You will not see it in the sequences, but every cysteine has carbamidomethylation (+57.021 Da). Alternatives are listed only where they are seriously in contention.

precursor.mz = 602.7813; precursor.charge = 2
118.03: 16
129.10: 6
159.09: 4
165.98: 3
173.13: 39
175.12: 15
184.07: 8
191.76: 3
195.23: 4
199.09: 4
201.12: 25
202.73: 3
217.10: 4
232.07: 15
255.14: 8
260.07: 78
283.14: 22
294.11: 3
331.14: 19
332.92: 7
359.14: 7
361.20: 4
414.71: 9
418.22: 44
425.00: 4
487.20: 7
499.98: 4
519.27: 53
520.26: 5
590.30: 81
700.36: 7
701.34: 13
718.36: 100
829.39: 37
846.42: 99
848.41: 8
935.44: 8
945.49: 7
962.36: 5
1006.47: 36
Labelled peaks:
159.09 imm. W
175.12 y1
232.07 a2
260.07 b2
331.14 a3
359.14 b3
361.20 y2
414.71 y7-H2O++
418.22 y3
487.20 b4
519.27 y4
590.30 y5
700.36 y6-H2O
701.34 y6-NH3
718.36 y6
829.39 y7-NH3
846.42 y7
945.49 y8
First choice: [Acetyl]-GCVQQATGWR [99%]
Mods: acetylation on the N-terminus
Chemical formula: C50H77N17O16S
Precursor error: +2.1 ppm
Cleavages seen: 8 of 9
Protein: RNA-binding protein 6 (RBM6, P78332)
Protein positions: 1056-1065
Observed mass: 1203.548 Da
Order not fixed by the main ion series: G1-C2

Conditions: Sample origin: Homo sapiens. Fragmentation used: HCD.